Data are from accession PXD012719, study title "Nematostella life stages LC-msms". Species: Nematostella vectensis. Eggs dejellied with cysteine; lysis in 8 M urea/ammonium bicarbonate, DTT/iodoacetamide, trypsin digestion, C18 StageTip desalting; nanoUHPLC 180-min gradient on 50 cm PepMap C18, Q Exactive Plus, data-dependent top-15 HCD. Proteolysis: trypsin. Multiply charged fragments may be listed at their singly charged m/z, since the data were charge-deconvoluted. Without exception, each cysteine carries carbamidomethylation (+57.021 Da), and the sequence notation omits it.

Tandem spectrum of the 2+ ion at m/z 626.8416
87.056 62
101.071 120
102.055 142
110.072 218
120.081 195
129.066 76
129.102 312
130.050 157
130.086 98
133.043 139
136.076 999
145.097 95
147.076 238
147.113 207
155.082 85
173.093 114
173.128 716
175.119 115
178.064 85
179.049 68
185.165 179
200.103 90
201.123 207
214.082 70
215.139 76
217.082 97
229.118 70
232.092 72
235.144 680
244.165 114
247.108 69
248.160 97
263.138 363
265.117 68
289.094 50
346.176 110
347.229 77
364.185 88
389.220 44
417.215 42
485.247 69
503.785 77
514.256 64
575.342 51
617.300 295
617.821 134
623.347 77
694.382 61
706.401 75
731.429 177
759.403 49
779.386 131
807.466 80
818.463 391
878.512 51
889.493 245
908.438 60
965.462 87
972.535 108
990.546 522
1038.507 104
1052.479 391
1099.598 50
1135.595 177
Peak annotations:
147.113  y1
248.160  y2
347.229  y3
575.342  y5
731.429  y7
818.463  y8
889.493  y9
990.546  y10
263.138  b2
364.185  b3
129.102  y1-H2O
130.086  y1-NH3
972.535  y10-H2O
1135.595  y11-H2O
346.176  b3-H2O
417.215  b4-H2O
235.144  a2
145.097  internal-TA-CO
155.082  internal-TA-H2O
173.093  internal-TA
173.128  internal-VT-CO
201.123  internal-VT
229.118  internal-VE
247.108  internal-YT-H2O
265.117  internal-YT
102.055  imm. E
136.076  imm. Y
Rank 1: VYTASGVEVVTK [99%]
Modifications: none; Chemical formula: C56H93N13O19; Mass error: -1.9 ppm; Bond coverage: 8 of 11; Precursor neutral mass: 1251.669 Da; Order not shown by the fragments: V1-Y2, G6-V7, E8-V9